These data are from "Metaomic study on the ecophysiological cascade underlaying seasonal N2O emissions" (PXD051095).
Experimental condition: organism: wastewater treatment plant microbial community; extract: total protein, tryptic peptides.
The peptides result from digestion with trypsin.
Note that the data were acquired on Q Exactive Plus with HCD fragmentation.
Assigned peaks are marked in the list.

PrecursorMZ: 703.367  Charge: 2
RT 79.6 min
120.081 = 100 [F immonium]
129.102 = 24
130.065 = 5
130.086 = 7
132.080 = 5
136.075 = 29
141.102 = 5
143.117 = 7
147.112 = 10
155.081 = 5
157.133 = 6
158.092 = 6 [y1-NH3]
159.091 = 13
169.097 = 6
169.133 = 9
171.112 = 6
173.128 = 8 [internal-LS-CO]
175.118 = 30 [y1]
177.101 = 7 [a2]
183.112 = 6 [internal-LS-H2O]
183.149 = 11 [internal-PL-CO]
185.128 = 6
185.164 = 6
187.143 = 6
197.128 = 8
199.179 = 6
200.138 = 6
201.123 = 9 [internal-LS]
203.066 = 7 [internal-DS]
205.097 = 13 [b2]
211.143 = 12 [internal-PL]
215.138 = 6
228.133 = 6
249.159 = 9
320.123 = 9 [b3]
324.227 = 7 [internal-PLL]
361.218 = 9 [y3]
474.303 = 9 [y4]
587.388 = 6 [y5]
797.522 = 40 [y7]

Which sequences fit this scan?
FGDSSDPLLLSVR
Estimated confidence: almost certain, 99%

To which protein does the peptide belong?
Pyruvate, phosphate dikinase (CRU78_13630, A0A6A7RVL7, Candidatus Accumulibacter), residues 88 to 100.

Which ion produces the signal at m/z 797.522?
The identity of the m/z 797.522 peak is y7: the last 7 residues (PLLLSVR), charge 1+.